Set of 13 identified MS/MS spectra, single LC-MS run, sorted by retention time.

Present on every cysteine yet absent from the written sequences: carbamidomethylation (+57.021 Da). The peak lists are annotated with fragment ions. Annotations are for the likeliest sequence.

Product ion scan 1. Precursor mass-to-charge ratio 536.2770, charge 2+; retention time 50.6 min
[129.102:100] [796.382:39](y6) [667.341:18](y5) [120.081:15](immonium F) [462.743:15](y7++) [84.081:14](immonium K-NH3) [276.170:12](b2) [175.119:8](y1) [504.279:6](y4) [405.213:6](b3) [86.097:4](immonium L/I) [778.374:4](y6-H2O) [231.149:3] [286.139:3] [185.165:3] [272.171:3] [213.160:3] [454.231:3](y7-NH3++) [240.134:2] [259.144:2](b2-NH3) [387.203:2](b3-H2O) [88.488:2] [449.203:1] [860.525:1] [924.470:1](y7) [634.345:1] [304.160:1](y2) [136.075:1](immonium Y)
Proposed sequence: FKEYSIER
Assignment confidence: 99%
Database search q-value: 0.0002
Source protein: Vitellogenin (NEMVEDRAFT_v1g205229, A7S177)
Position in protein: 1042-1049
Residues the ladder does not order: S5-I6

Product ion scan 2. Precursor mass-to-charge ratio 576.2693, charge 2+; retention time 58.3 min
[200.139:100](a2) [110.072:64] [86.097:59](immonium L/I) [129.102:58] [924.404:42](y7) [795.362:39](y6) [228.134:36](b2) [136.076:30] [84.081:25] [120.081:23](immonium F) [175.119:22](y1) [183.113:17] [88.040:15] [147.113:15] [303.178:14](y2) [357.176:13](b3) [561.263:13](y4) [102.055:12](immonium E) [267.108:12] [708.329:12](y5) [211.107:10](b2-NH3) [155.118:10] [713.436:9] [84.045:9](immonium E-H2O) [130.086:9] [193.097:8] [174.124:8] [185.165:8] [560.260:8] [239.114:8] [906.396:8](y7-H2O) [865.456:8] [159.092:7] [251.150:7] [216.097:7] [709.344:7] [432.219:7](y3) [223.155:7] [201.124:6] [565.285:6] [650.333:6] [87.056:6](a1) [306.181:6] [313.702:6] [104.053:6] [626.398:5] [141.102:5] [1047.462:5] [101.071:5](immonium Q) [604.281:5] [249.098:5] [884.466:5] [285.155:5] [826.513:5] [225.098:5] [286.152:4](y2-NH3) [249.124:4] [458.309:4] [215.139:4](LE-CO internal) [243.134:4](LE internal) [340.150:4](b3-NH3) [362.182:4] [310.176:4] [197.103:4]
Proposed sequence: NLESFEEQR
Assignment confidence: 99%
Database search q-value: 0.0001
Source protein: 26S proteasome regulatory subunit RPN3 (NEMVEDRAFT_v1g233482, A7SQQ7)
Position in protein: 466-474
Residues the ladder does not order: N1-L2

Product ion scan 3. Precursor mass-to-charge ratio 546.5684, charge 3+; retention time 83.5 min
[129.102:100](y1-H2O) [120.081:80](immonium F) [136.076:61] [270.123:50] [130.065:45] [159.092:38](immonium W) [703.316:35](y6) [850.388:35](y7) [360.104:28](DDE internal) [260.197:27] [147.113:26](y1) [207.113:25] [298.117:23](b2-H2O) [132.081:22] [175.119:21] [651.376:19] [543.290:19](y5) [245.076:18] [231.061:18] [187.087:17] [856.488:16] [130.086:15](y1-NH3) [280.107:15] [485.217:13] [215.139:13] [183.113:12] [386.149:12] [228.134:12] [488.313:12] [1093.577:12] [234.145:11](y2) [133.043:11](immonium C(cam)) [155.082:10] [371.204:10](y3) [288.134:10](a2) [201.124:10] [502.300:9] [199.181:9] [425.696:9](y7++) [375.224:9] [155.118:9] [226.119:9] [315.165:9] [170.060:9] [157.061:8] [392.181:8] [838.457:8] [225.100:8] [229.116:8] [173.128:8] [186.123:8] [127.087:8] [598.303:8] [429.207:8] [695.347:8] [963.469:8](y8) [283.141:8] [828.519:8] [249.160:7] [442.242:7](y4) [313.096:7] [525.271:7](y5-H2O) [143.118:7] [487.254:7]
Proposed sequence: EWDDELFCTAHSK
Assignment confidence: 99%
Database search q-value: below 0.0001
Source protein: GH18 domain-containing protein (NEMVEDRAFT_v1g171613, A7SKK4)
Position in protein: 78-90
Residues the ladder does not order: E1-E5

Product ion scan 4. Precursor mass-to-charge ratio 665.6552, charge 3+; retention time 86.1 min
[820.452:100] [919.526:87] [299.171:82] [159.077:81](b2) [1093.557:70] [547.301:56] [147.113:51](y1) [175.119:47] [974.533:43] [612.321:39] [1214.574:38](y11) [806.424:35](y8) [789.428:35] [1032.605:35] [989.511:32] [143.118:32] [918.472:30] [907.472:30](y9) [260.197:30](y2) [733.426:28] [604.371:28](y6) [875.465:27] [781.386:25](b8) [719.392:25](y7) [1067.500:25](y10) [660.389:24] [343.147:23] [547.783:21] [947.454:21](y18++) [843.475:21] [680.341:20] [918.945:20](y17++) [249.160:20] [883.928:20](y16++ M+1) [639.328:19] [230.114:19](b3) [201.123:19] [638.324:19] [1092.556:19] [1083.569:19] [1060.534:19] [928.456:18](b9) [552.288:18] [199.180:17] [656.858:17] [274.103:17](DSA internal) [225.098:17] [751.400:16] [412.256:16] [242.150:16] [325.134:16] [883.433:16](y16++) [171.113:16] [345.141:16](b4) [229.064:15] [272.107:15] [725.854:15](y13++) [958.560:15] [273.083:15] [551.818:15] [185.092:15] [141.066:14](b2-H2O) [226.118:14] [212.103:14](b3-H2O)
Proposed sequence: TGADLSHVFCTSDSASVIK
Assignment confidence: 99%
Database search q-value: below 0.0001
Source protein: ATP-dependent (S)-NAD(P)H-hydrate dehydratase (v1g162096, A7RRZ8)
Position in protein: 109-127
Residues the ladder does not order: L5-S6, H7-V8, S14-V17

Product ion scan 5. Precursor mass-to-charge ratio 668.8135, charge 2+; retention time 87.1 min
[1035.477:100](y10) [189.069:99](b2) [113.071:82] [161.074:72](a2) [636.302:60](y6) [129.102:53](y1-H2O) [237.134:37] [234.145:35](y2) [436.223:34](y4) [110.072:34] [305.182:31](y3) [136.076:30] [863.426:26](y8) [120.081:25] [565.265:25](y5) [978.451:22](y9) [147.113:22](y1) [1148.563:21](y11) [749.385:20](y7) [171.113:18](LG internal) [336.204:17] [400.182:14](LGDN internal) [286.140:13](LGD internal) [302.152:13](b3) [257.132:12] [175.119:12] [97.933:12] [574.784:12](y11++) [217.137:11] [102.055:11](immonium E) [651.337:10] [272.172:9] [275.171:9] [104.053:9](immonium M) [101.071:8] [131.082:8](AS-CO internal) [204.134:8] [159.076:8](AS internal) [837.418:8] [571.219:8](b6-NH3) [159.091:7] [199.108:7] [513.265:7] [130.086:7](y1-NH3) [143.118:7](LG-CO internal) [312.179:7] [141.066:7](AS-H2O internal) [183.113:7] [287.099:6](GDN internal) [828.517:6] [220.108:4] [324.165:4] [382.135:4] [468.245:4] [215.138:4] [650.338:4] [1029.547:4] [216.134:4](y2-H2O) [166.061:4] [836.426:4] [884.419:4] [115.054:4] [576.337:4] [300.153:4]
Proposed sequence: GMLGDNLAEMASK
Assignment confidence: 99%
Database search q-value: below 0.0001
Source protein: 4-hydroxy-4-methyl-2-oxoglutarate aldolase (NEMVEDRAFT_v1g131218, A7STJ3)
Position in protein: 72-84
Residues the ladder does not order: G1-M2

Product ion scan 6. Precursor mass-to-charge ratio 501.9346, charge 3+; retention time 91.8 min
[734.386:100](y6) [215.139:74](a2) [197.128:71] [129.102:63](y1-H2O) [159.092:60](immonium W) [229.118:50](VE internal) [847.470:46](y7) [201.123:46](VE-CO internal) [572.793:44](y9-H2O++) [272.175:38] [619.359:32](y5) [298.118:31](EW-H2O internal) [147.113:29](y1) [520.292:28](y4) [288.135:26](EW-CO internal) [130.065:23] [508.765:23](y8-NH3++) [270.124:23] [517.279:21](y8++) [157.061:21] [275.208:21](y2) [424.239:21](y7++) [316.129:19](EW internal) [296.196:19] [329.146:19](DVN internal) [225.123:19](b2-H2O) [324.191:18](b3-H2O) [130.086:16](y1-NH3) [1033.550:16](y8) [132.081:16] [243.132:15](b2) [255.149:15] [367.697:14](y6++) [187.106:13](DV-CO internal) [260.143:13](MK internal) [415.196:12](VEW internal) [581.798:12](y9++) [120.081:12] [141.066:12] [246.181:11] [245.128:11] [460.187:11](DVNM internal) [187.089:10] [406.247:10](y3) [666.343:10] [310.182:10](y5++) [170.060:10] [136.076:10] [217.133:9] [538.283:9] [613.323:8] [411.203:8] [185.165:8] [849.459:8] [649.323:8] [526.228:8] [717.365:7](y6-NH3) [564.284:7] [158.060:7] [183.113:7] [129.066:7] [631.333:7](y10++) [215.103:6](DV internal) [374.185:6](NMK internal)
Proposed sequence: ELVEWIDVNMKK
Assignment confidence: 99%
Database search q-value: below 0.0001
Source protein: Reticulocalbin-3 (NEMVEDRAFT_v1g138173, A7SYP9)
Position in protein: 47-58
Residues the ladder does not order: E1-L2

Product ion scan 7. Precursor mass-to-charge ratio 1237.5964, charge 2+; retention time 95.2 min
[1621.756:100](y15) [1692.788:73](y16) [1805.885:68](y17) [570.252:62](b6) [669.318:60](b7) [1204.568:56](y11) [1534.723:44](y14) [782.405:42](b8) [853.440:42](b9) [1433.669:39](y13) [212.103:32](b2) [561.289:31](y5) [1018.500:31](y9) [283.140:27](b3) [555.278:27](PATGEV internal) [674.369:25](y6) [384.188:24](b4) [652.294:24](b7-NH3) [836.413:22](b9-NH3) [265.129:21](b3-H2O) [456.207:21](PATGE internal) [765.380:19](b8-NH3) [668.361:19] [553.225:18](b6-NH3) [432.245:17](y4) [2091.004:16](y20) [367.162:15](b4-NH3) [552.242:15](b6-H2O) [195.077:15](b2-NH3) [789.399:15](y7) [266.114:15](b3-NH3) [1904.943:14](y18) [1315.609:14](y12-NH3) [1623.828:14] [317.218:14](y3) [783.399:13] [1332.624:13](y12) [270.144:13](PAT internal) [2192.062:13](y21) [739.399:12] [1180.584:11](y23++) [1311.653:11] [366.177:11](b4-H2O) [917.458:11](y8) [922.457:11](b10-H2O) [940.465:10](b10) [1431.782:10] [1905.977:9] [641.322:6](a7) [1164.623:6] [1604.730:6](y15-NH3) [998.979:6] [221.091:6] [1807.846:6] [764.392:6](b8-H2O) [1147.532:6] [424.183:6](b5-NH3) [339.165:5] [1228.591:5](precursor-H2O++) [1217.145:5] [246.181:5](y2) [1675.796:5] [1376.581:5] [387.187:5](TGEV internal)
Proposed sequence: NPATGEVLASTTQGETQDIEDAVK
Assignment confidence: 99%
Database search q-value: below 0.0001
Source protein: Aldehyde dehydrogenase domain-containing protein (NEMVEDRAFT_v1g235302, A7SDD6)
Position in protein: 82-105
Residues the ladder does not order: G5-E6, G14-E15, V23-K24

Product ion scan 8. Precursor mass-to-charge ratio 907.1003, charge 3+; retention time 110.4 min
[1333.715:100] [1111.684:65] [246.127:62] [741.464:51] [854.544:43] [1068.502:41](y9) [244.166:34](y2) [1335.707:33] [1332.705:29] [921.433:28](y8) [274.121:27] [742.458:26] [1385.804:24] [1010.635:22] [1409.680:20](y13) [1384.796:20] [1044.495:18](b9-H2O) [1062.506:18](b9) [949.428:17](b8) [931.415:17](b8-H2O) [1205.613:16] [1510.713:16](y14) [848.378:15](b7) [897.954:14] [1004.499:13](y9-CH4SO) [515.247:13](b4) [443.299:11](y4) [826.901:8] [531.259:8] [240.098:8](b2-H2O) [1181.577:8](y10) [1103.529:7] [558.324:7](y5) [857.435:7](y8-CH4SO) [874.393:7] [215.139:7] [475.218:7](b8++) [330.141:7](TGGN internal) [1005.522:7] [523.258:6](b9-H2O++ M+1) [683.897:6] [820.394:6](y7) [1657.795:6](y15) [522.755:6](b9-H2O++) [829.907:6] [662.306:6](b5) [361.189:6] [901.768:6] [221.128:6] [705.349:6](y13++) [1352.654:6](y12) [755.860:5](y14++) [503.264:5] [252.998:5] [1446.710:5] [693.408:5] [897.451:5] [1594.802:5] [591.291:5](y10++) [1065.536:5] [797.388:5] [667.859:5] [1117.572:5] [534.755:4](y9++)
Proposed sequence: [Acetyl]-SQKEFADTIFTGGNIFTM[Oxidation]DDAKPK
Assignment confidence: 99%
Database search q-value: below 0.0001
Residues the ladder does not order: S1-E4, A6-D7, G13-N14, M18-D19, A21-K22, P23-K24

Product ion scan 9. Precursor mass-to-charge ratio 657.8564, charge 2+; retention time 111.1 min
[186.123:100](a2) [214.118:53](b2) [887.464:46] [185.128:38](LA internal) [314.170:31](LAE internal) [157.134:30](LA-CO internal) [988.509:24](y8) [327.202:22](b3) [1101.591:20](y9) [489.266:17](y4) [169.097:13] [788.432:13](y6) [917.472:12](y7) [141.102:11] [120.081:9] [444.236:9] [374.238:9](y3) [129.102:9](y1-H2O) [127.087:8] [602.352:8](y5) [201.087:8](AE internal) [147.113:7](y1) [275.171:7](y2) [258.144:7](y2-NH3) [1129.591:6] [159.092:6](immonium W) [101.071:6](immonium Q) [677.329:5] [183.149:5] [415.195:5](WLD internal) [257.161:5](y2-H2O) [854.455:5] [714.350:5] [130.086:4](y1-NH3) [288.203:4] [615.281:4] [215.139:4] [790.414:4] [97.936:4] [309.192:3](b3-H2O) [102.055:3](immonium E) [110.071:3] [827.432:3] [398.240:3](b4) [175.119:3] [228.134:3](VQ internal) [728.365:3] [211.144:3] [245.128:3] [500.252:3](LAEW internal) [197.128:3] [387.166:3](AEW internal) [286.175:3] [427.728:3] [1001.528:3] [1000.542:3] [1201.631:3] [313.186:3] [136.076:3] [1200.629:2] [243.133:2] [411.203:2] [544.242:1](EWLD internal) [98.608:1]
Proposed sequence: NVLAEWLDVQK
Assignment confidence: 99%
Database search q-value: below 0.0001
Residues the ladder does not order: N1-V2

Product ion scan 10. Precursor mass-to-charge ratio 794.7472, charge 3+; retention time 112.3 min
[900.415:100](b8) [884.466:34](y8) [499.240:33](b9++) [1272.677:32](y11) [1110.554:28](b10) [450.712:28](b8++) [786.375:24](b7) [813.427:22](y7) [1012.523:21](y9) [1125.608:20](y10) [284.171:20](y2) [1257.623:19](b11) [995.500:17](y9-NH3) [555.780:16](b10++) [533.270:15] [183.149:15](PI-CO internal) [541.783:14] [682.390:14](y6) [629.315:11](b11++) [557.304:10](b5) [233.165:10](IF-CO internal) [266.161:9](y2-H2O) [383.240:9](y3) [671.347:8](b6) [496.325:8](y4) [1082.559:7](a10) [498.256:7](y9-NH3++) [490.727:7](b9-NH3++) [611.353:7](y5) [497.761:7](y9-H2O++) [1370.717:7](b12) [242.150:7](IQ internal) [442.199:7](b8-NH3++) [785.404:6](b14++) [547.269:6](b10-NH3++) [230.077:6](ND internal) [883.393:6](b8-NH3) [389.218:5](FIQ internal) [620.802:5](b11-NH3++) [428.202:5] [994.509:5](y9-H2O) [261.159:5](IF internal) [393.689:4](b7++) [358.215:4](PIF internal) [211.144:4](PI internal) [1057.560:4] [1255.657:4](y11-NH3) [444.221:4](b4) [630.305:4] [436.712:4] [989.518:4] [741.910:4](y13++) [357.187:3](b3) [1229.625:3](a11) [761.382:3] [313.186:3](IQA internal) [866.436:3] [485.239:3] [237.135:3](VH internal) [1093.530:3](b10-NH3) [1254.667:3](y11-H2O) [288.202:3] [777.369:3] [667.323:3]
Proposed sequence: RAESLNDNPIFIQAMADIVHK
Assignment confidence: 99%
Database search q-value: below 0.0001
Source protein: Ferrochelatase (NEMVEDRAFT_v1g186132, A7S629)
Position in protein: 351-371
Residues the ladder does not order: R1-E3, H20-K21

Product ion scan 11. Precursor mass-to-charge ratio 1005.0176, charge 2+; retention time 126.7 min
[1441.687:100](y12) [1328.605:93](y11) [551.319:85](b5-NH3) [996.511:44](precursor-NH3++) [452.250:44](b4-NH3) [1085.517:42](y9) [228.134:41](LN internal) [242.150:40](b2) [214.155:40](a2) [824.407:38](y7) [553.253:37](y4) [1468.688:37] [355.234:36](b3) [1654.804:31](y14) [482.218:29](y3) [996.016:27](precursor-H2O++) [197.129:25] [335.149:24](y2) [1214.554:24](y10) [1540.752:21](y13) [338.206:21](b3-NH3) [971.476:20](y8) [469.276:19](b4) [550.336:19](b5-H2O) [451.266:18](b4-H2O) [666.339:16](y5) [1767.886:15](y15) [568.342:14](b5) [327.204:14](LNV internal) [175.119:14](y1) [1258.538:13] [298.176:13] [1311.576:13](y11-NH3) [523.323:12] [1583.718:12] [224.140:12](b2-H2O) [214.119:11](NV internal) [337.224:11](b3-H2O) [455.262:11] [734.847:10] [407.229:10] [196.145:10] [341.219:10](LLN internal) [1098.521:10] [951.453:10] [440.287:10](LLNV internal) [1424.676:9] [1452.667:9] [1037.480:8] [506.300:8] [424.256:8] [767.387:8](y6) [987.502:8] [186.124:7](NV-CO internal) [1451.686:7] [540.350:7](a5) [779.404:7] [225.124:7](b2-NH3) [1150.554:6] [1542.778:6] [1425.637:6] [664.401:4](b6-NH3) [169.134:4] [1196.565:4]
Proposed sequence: QLLNVINENFGTLAFCR
Assignment confidence: 99%
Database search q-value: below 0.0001
Source protein: Methionine aminopeptidase 2 (NEMVEDRAFT_v1g181577, A7RT23)
Position in protein: 338-354
Residues the ladder does not order: Q1-L2

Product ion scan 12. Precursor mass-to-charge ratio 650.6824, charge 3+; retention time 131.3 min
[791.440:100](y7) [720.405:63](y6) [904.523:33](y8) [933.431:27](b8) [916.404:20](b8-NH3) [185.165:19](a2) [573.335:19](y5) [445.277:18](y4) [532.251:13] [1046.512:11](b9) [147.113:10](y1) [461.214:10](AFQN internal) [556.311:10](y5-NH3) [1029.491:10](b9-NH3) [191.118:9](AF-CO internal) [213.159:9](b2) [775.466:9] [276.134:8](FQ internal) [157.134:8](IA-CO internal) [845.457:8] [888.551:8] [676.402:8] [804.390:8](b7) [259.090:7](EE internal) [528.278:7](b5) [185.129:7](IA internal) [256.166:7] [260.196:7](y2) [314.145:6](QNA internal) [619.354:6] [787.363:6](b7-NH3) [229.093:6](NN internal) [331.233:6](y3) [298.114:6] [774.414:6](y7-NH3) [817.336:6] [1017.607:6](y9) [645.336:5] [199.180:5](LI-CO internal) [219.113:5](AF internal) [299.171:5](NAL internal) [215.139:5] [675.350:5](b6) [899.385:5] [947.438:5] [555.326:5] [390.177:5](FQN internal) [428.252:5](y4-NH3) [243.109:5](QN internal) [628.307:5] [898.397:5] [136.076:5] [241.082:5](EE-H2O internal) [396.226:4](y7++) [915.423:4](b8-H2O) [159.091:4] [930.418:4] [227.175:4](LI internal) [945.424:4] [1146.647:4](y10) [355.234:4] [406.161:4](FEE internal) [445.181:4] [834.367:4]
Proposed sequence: LVNNSFEELIAFQNALK
Assignment confidence: 99%
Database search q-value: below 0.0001
Source protein: DNA replication licensing factor MCM3 (NEMVEDRAFT_v1g215383, A7SPE9)
Position in protein: 62-78
Residues the ladder does not order: L1-V2, N3-S5

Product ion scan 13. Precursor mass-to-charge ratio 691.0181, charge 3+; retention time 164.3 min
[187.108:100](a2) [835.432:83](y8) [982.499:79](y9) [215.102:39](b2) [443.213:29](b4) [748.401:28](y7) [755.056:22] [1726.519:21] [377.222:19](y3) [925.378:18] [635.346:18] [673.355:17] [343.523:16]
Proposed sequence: DVVEILQEYFSSNGLVMK
Assignment confidence: 90%
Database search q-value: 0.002
Source protein: Dynein heavy chain, cytoplasmic (NEMVEDRAFT_v1g241316, A7RXA1)
Position in protein: 2418-2435
Residues the ladder does not order: D1-V2, V3-E4, I5-Y9, S12-L15, V16-K18

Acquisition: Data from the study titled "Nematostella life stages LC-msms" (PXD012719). The sample originates from Nematostella vectensis. The protease used was trypsin. Fragmentation was carried out by HCD, with Q Exactive as the instrument.